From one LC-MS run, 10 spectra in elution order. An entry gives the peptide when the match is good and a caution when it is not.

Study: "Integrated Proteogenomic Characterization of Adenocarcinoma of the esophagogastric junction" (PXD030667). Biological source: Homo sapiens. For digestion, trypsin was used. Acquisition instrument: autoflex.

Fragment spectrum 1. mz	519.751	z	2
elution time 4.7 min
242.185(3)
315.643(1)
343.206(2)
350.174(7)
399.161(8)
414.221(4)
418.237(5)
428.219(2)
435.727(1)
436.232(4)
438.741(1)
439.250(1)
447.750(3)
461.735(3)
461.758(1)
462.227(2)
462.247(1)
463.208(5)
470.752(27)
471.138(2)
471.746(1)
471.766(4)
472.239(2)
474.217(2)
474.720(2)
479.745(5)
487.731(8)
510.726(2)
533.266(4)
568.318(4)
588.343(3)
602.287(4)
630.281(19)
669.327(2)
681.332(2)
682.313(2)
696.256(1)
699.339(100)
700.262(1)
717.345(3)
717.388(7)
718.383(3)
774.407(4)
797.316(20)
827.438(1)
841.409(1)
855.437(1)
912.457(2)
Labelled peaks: 418.237 y(3) | 533.266 y(4) | 700.262 y(5) | 797.316 y(6) | 399.161 y(6)^2 | 463.208 y(7)^2 | 242.185 b(2) | 602.287 y(5)-H3PO4 | 699.339 y(6)-H3PO4 | 350.174 y(6)-H3PO4^2 | 827.438 y(7)-H3PO4 | 414.221 y(7)-H3PO4^2
Potential peptides:
- LKPS(ph)DKDR (99%)

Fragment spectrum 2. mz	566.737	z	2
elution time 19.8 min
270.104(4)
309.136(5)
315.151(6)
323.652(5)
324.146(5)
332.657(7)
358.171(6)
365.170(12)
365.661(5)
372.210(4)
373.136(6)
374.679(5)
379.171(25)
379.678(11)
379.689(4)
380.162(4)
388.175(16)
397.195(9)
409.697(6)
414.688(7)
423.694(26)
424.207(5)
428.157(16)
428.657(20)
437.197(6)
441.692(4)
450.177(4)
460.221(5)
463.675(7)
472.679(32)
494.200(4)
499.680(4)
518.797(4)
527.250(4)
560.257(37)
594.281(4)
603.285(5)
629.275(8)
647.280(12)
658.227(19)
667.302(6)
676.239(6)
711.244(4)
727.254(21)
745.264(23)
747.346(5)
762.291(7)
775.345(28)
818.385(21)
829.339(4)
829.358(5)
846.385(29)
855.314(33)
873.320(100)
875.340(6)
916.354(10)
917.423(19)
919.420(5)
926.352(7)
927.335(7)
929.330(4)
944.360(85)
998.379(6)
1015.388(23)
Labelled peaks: 658.227 b(5) | 745.264 b(6) | 373.136 b(6)^2 | 873.320 b(7) | 944.360 b(8) | 472.679 b(8)^2 | 1015.388 b(9) | 397.195 b(4)-H3PO4 | 560.257 b(5)-H3PO4 | 647.280 b(6)-H3PO4 | 727.254 b(6)-H2O | 324.146 b(6)-H3PO4^2 | 775.345 b(7)-H3PO4 | 855.314 b(7)-H2O | 388.175 b(7)-H3PO4^2 | 428.157 b(7)-H2O^2 | 428.657 b(7)-NH3^2 | 846.385 b(8)-H3PO4 | 926.352 b(8)-H2O | 927.335 b(8)-NH3 | 423.694 b(8)-H3PO4^2 | 463.675 b(8)-H2O^2 | 917.423 b(9)-H3PO4 | 998.379 b(9)-NH3 | 499.680 b(9)-NH3^2 | 358.171 internal-SQAA
Potential peptides:
- NRGS(ph)YSQAAV (99%)

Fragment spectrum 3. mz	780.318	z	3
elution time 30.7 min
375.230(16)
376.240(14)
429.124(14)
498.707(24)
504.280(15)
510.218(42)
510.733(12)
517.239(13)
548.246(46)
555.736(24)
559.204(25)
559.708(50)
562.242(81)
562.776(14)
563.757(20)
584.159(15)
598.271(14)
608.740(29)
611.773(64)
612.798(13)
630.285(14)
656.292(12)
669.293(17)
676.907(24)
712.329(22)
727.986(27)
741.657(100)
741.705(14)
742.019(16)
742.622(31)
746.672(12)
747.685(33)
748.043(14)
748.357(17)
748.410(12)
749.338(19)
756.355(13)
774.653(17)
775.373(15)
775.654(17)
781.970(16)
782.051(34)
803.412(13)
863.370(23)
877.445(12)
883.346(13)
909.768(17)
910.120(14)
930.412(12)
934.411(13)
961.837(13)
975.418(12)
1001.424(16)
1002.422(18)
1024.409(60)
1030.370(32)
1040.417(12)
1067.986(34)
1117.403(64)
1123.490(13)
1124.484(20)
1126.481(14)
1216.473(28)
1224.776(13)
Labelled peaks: 375.230 y(3) | 504.280 y(4) | 748.357 y(6) | 863.370 y(7) | 1030.370 y(8) | 1117.403 y(9) | 559.204 y(9)^2 | 1216.473 y(10) | 608.740 y(10)^2 | 742.622 y(19)^3 | 1024.409 b(9) | 1123.490 b(10) | 562.242 b(10)^2 | 611.773 b(11)^2 | 510.218 y(9)-H3PO4^2 | 774.653 p-NH3^3
Potential peptides:
- LPQDHADSC(cam)VVSS(ph)DDEELSR (90%)

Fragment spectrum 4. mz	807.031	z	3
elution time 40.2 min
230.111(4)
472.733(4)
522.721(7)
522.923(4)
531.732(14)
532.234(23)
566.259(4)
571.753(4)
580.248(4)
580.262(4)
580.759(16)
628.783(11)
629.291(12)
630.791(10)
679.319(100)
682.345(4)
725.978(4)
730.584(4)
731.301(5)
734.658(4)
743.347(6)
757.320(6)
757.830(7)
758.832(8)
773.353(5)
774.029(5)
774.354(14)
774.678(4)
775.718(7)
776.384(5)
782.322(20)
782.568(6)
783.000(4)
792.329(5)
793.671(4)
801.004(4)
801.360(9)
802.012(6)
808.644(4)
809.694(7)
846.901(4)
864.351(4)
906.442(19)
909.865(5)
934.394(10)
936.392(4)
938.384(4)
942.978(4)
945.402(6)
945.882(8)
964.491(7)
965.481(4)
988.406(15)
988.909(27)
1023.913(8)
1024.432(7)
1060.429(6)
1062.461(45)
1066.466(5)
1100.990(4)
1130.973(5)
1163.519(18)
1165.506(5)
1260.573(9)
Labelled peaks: 906.442 y(8) | 1066.466 y(9) | 1163.519 y(10) | 1260.573 y(11) | 630.791 y(11)^2 | 679.319 y(12)^2 | 743.347 y(13)^2 | 934.394 b(8) | 1062.461 b(9) | 531.732 b(9)^2 | 580.262 b(10)^2 | 628.783 b(11)^2 | 757.320 b(13)^2 | 522.721 b(9)-H2O^2 | 801.360 p-NH3^3 | 580.248 internal-PPC(cam)PQ
Potential peptides:
- TPSLRS(ph)PDQPPPC(cam)PQFMAQGK (40%)
- T(ph)PSLRSPDQPPPC(cam)PQFMAQGK (35%)
- TPS(ph)LRSPDQPPPC(cam)PQFMAQGK (15%)

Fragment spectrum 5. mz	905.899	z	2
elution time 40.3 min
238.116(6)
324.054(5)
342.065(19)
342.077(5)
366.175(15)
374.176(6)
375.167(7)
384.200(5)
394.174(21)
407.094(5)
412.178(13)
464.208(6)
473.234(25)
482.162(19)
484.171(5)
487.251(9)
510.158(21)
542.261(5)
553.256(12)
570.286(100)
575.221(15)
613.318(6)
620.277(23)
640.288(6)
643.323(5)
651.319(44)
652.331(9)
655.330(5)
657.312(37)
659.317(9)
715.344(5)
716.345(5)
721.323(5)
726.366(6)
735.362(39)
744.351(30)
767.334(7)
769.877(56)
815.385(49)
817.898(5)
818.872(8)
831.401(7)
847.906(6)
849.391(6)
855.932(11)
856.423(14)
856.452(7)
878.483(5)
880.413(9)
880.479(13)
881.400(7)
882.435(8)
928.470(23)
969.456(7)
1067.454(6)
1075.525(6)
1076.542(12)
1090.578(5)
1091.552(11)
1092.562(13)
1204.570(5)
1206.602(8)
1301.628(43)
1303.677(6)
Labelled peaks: 473.234 y(4) | 570.286 y(5) | 657.312 y(6) | 744.351 y(7) | 815.385 y(8) | 928.470 y(9) | 1075.525 y(10) | 1204.570 y(11) | 1301.628 y(12) | 651.319 y(12)^2 | 735.362 y(14)^2 | 818.872 y(15)^2 | 342.065 b(3) | 510.158 b(5) | 1067.454 b(10) | 553.256 y(5)-NH3 | 640.288 y(6)-NH3 | 726.366 y(14)-H2O^2 | 769.877 y(15)-H3PO4^2 | 324.054 b(3)-H2O | 412.178 b(5)-H3PO4 | 969.456 b(10)-H3PO4 | 482.162 a(5) | 487.251 internal-PEFL | 542.261 internal-PAPEF
Potential peptides:
- SSS(ph)PAPEFLASSPPDNK (90%)
- S(ph)SSPAPEFLASSPPDNK (5%)

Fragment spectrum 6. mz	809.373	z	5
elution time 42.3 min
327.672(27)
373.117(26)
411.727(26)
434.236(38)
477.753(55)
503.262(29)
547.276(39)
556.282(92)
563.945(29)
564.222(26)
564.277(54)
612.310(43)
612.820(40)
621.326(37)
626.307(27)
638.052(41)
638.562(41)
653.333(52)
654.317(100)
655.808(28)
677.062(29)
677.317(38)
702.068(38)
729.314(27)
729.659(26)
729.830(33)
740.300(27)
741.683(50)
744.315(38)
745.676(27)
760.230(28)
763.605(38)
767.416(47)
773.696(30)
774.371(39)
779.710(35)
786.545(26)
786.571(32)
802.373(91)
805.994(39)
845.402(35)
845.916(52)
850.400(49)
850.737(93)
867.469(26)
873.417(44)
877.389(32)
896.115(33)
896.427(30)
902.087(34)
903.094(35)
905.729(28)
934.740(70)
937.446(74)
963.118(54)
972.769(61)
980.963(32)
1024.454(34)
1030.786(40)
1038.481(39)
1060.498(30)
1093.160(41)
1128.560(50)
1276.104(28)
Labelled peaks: 845.402 y(14)^2 | 563.945 y(14)^3 | 937.446 y(16)^2 | 980.963 y(17)^2 | 654.317 y(17)^3 | 1038.481 y(18)^2 | 741.683 y(19)^3 | 905.729 y(23)^3 | 934.740 y(24)^3 | 1093.160 y(29)^3 | 653.333 b(6) | 867.469 b(8) | 434.236 b(8)^2 | 477.753 b(9)^2 | 1128.560 b(11) | 621.326 b(12)^2 | 556.282 b(11)-NH3^2 | 612.820 b(12)-NH3^2 | 564.277 y(14)^3 13C
Potential peptides:
- RPPSQSLTSSSLSS(ph)PDIFDSPSPEEDKEEHISLAHR (65%)
- RPPSQSLTSSSLS(ph)SPDIFDSPSPEEDKEEHISLAHR (20%)
- none of these (15%)

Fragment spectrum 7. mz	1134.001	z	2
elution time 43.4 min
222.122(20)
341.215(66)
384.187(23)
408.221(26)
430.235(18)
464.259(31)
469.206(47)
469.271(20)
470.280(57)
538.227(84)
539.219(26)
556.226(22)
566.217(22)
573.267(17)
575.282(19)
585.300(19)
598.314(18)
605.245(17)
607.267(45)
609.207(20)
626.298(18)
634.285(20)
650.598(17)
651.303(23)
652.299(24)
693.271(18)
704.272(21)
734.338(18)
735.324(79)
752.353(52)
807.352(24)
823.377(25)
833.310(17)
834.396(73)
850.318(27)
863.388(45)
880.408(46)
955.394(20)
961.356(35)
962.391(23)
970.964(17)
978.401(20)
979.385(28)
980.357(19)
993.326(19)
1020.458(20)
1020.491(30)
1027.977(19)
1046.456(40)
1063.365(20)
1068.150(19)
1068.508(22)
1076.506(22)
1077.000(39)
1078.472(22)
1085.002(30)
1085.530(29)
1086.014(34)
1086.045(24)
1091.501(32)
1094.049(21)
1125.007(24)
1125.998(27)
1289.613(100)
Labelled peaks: 341.215 y(3) | 469.271 y(4) | 834.396 y(7) | 1020.491 y(8) | 1091.501 y(9) | 1289.613 y(11) | 850.318 b(7) | 978.401 b(8) | 704.272 b(6)-H2O | 752.353 b(7)-H3PO4 | 833.310 b(7)-NH3 | 880.408 b(8)-H3PO4 | 961.356 b(8)-NH3 | 1085.002 p-H3PO4^2 | 1125.007 p-H2O^2
Potential peptides:
- QTLS(ph)PDQQPTAWSYDQPPK (85%)
- none of these (15%)

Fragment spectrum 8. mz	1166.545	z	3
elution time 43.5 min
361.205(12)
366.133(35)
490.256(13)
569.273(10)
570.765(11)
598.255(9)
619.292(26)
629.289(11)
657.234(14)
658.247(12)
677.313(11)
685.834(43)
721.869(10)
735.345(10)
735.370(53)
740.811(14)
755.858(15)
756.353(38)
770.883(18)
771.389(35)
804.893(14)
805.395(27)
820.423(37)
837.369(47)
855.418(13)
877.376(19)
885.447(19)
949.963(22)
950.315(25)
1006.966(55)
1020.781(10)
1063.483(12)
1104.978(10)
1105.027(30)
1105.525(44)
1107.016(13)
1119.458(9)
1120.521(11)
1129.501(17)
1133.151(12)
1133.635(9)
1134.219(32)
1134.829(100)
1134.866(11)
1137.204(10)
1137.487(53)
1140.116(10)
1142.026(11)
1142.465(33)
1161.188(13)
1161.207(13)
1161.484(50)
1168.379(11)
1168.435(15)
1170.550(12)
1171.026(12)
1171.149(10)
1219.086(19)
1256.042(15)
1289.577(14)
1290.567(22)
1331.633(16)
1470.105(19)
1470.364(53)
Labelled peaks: 837.369 y(7) | 1063.483 y(9) | 1289.577 y(11) | 677.313 b(12)^2 | 804.893 b(15)^2 | 855.418 b(16)^2 | 1006.966 b(19)^2 | 1105.027 b(21)^2 | 1171.026 y(22)-H2O^2 | 805.395 b(15)^2 13C | 1105.525 b(21)^2 13C
Potential peptides:
- RAPQAFEHSDVDGVVTSTDPVPEPEPS(ph)PLESK (40%)
- RAPQAFEHSDVDGVVTSTDPVPEPEPSPLES(ph)K (20%)
- none of these (40%)

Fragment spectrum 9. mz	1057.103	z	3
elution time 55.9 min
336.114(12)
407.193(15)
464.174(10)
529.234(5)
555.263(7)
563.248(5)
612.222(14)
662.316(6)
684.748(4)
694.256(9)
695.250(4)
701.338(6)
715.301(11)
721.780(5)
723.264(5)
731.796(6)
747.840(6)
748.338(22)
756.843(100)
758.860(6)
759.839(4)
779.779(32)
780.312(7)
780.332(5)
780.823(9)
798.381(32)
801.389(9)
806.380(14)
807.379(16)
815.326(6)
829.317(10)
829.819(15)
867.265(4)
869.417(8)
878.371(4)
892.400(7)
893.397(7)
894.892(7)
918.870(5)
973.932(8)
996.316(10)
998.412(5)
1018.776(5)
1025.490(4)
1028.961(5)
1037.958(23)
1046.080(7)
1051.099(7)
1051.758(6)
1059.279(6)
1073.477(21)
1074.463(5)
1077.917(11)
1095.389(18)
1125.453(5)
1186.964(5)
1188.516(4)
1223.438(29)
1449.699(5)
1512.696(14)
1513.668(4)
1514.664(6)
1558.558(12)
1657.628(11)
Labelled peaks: 407.193 y(3) | 701.338 y(5) | 798.381 y(6) | 869.417 y(7) | 1073.477 y(9) | 1512.696 y(13) | 756.843 y(13)^2 | 806.380 y(14)^2 | 892.400 y(16)^2 | 973.932 y(17)^2 | 1037.958 y(18)^2 | 867.265 b(8) | 996.316 b(9) | 1095.389 b(10) | 1223.438 b(11) | 1558.558 b(14) | 1657.628 b(15) | 747.840 y(13)-H2O^2 | 748.338 y(13)-NH3^2 | 1028.961 y(18)-H2O^2 | 1125.453 b(11)-H3PO4 | 1051.099 p-H2O^3 | 464.174 internal-QYGD
Potential peptides:
- S(ph)PVDESGDEVQYGDVPVENGM(ox)APFFEMK (70%)
- SPVDES(ph)GDEVQYGDVPVENGM(ox)APFFEMK (15%)

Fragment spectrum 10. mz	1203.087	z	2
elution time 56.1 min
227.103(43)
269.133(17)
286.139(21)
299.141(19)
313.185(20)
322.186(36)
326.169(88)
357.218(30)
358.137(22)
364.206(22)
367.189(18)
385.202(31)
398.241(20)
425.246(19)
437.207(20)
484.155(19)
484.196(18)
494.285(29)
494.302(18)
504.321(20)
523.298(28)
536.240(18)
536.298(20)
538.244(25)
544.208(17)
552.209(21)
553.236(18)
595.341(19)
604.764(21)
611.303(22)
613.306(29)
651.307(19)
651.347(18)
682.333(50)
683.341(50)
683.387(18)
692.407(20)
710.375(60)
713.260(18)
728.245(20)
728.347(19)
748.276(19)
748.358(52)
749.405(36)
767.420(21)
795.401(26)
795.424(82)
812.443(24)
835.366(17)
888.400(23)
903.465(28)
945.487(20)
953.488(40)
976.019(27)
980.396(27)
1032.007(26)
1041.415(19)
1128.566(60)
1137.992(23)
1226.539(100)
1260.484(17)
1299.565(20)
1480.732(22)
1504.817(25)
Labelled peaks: 322.186 y(2) | 437.207 y(3) | 651.307 y(5) | 748.358 y(6) | 1226.539 y(10) | 286.139 b(3) | 385.202 b(4) | 611.303 b(6) | 710.375 b(7) | 1128.566 y(10)-H3PO4 | 604.764 y(10)-H2O^2 | 326.169 internal-VPE | 682.333 internal-PEVVQE
Potential peptides:
- STPVPEVVQELPLTS(ph)PVDDFR (80%)
- STPVPEVVQELPLT(ph)SPVDDFR (5%)